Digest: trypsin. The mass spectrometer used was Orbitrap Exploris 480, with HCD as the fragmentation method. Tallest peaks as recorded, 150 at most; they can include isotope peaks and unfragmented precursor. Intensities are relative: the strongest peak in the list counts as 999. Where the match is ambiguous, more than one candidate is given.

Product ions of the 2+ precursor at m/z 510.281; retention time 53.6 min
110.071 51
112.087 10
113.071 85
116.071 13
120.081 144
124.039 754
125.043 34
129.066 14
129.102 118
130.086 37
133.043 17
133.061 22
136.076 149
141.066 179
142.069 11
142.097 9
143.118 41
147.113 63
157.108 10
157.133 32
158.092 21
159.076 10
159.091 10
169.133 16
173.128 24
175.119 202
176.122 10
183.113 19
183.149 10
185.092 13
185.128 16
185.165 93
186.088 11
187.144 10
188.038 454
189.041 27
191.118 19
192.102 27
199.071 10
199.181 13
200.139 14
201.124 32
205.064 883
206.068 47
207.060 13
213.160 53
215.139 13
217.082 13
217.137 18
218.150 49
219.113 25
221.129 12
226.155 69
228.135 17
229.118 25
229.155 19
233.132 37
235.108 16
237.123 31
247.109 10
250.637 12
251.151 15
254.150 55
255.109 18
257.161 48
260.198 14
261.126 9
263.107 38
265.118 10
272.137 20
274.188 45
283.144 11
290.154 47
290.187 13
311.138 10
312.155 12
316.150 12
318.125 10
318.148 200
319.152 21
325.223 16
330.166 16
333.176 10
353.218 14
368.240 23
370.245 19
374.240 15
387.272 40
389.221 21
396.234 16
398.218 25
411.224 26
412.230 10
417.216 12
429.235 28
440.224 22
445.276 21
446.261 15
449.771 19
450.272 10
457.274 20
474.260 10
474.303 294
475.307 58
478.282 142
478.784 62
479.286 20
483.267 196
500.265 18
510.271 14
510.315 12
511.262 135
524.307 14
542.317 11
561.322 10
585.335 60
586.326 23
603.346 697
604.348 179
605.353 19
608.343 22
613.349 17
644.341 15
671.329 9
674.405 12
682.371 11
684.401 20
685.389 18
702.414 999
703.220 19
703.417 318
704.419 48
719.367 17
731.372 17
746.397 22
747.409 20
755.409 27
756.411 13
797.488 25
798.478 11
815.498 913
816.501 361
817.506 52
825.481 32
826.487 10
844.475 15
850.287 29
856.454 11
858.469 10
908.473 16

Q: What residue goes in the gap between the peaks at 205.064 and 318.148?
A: The spacing comes out at 113.084. That corresponds to leucine or isoleucine (L/I), residue mass 113.084.

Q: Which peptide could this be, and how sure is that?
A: GM[+15.9949]IVESLVR
Certainty: firm, 99%

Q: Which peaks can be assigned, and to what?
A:
175.119: y(1)
274.188: y(2)
387.272: y(3)
474.303: y(4)
603.346: y(5)
702.414: y(6)
815.498: y(7)
205.064: b(2)
318.148: b(3)
417.216: b(4)
157.108: y(1)-H2O
158.092: y(1)-NH3
257.161: y(2)-NH3
370.245: y(3)-NH3
457.274: y(4)-NH3
585.335: y(5)-H2O
684.401: y(6)-H2O
685.389: y(6)-NH3
797.488: y(7)-H2O
798.478: y(7)-NH3
141.066: b(2)-CH4SO
254.150: b(3)-CH4SO
353.218: b(4)-CH4SO
290.154: a(3)
389.221: a(4)
478.282: prec-CH4SO++
173.128: internal SL-CO
183.113: internal SL-H2O
185.165: internal IV-CO
199.071: internal ES-H2O
201.124: internal SL
213.160: internal IV
217.082: internal ES
229.118: internal VE
233.132: internal M[+15.9949]I-CO
261.126: internal M[+15.9949]I
312.155: internal ESL-H2O
316.150: internal VES
330.166: internal ESL
429.235: internal IVES
112.087: immonium R-NH3
142.069: b(2)-CH4SO isotope
176.122: y(1) isotope
206.068: b(2) isotope
319.152: b(3) isotope
475.307: y(4) isotope
478.784: prec-CH4SO++ isotope
479.286: prec-CH4SO++ 2nd isotope
604.348: y(5) isotope
605.353: y(5) 2nd isotope
703.417: y(6) isotope
704.419: y(6) 2nd isotope
816.501: y(7) isotope
817.506: y(7) 2nd isotope
Probably mixed in: YTFYAGVAK (2+, m/z 510.26): y(1) 147.113, y(2) 218.150, b(2) 265.118, y(4) 374.240, y(5) 445.276, y(6) 608.343, y(7) 755.409, y(8) 856.454